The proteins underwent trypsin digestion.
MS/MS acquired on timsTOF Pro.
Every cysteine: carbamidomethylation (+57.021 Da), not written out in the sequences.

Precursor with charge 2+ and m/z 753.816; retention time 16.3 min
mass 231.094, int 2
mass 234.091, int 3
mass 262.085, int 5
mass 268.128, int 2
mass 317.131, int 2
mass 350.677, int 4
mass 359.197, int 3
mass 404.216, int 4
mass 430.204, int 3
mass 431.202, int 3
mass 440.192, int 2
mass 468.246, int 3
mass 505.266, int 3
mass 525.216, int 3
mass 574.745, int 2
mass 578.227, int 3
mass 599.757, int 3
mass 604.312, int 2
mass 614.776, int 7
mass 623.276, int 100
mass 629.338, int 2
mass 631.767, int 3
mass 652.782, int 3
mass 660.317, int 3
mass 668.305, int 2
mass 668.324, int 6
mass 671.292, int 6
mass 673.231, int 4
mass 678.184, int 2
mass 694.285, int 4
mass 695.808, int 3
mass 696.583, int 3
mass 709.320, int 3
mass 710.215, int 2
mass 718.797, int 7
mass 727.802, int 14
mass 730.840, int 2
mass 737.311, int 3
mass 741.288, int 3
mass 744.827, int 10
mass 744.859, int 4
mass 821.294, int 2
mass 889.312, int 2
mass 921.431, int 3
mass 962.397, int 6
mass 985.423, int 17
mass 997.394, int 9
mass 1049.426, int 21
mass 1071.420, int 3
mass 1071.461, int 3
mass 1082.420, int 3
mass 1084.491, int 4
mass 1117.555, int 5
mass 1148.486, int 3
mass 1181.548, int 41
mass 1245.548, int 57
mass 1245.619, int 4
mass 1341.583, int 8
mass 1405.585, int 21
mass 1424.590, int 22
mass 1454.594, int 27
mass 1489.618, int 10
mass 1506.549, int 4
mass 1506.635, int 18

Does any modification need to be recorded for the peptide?
Yes, it has oxidation on M6 and oxidation on M7.

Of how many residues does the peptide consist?
The peptide is 12 residues long.

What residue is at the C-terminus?
Lysine (K)

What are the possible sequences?
TCPVSM[+15.9949]M[+15.9949]YQETK [99%]

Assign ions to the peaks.
505.266 [y4] | 668.324 [y5] | 962.397 [y7] | 1049.426 [y8] | 525.216 [y8 2+] | 1148.486 [y9] | 574.745 [y9 2+] | 1245.548 [y10] | 623.276 [y10 2+] | 1405.585 [y11] | 262.085 [b2] | 985.423 [y8-CH4SO] | 1084.491 [y9-CH4SO] | 1181.548 [y10-CH4SO] | 1341.583 [y11-CH4SO] | 694.285 [y11-H2O 2+] | 440.192 [b4-H2O] | 821.294 [b7-H2O] | 234.091 [a2] | 578.227 [internal PVSM[+15.9949]M[+15.9949]] | 741.288 [internal PVSM[+15.9949]M[+15.9949]Y]

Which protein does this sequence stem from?
Antithrombin-III (serpinc1, A0A060WIC1, Oncorhynchus mykiss), residues 306 to 317; it is shared, with other genes numbering 5.

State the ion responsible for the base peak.
The identity of the m/z 623.276 peak is y10 2+: the last 10 residues (PVSMMYQETK), charge 2+.

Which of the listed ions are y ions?
y4, y5, y7, y8, y9, y10 and y11.